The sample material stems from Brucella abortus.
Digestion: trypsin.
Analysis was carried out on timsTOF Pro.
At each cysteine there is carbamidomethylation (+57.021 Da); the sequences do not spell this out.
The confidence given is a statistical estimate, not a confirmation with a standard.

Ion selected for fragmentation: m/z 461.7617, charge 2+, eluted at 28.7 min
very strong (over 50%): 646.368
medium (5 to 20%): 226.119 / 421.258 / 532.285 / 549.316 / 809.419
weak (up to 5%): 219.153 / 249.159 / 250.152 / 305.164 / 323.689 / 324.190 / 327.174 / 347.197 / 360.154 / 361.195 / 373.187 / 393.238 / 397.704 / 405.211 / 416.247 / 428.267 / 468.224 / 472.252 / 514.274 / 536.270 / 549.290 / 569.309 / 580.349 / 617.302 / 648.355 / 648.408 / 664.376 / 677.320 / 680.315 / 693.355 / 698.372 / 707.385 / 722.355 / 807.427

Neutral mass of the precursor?
Applying (m/z − 1.00728) × 2 yields 921.509 Da.

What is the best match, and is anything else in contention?
IYPQFVR
Certainty: 0.99

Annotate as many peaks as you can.
mz,ion
421.258,y3
549.316,y4
646.368,y5
323.689,y5(2+)
532.285,y4-17
249.159,a2
226.119,internal PQ
373.187,internal PQF

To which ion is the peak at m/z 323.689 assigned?
m/z 323.689 = y5(2+); the last 5 residues (PQFVR), charge 2+.